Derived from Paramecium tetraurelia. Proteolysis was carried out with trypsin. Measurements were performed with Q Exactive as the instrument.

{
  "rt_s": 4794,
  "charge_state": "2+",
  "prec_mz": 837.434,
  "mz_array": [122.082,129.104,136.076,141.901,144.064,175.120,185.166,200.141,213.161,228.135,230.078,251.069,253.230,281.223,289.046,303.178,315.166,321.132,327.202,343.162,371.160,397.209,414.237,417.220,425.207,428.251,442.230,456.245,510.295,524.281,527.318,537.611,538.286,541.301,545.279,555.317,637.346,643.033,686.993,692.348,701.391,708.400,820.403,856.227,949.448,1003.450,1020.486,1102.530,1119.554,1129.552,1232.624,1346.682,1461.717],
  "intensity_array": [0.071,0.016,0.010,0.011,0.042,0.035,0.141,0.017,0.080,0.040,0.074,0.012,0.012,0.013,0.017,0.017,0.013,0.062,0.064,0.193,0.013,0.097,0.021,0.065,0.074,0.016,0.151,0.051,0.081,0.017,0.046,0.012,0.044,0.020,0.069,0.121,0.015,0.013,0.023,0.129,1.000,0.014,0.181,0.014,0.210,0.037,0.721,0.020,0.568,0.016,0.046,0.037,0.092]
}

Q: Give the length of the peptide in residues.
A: Residues: 14.

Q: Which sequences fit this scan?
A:
#1 VIDNLVAEQFQNQR	99%

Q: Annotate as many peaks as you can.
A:
175.120 → y1
185.166 → a2
200.141 → internal-NL-28
213.161 → b2
228.135 → internal-NL
230.078 → internal-DN
303.178 → y2
327.202 → internal-NLV
343.162 → internal-IDN
414.237 → a4
417.220 → y3
425.207 → b4-17
442.230 → b4
456.245 → internal-IDNL
527.318 → a5
538.286 → b5-17
545.279 → y4
555.317 → b5
637.346 → b6-17
692.348 → y5
708.400 → b7-17
820.403 → y6
949.448 → y7
1003.450 → y8-17
1020.486 → y8
1102.530 → y9-17
1119.554 → y9
1232.624 → y10
1346.682 → y11
1461.717 → y12

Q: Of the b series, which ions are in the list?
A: b2, b4 and b5.

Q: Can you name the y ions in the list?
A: y1, y2, y3, y4, y5, y6, y7, y8, y9, y10, y11 and y12.

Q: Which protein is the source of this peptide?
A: 40S ribosomal protein S8 (GSPATT00009374001, A0CQF9), residues 157 to 170 (shared; other genes: 2).

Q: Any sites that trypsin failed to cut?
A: There are none.